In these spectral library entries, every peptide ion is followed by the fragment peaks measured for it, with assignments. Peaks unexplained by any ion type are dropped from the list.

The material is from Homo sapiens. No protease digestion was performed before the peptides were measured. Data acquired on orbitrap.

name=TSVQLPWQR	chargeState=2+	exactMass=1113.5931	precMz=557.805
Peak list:
86.097:0.43 immonium L/I;
101.072:0.06 immonium Q;
161.092:0.09 a2;
171.077:0.05 b2-H2O;
175.119:0.20 y1;
189.088:0.14 b2;
270.145:0.14 b3-H2O;
293.660:0.05 y4²⁺;
416.217:0.07 b4;
511.289:0.05 b5-H2O;
512.276:0.06 b5-NH3;
569.289:0.03 y4-NH3;
586.312:1.00 y4;
699.394:0.42 y5;
810.431:0.11 y6-NH3;
827.453:0.39 y6;
926.530:0.08 y7
Confidence: 99%

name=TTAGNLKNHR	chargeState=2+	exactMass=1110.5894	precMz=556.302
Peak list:
110.072:0.04 immonium H;
112.087:0.01 immonium R-NH3;
129.066:0.01 internal AG;
145.097:0.04 internal TA-CO;
173.092:0.03 internal TA;
175.105:0.14 a2;
175.120:0.10 y1;
185.092:0.20 b2-H2O;
203.102:0.14 b2;
256.128:0.10 b3-H2O;
312.181:0.07 y2;
356.192:0.01 internal AGNL;
391.225:0.03 y6²⁺;
411.223:0.01 y7-NH3²⁺;
426.220:0.14 y3;
445.202:0.01 b5;
540.278:0.01 b6-H2O;
547.305:0.07 precursor-H2O²⁺;
554.314:0.23 y4;
558.282:0.01 b6;
667.406:0.09 y5;
764.413:0.01 y6-NH3;
781.448:0.07 y6;
821.437:0.08 y7-NH3;
838.466:0.52 y7;
892.475:0.15 y8-NH3;
909.504:1.00 y8;
937.482:0.01 b9;
992.523:0.03 y9-H2O;
1010.550:0.30 y9
Confidence: 99%

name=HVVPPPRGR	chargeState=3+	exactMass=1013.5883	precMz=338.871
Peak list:
72.082:0.25 immonium V;
110.072:1.00 immonium H;
175.120:0.06 y1;
209.139:0.29 a2;
237.135:0.28 b2;
291.677:0.05 y5²⁺;
582.346:0.07 y5;
679.402:0.59 y6;
778.466:0.27 y7
Confidence: 85%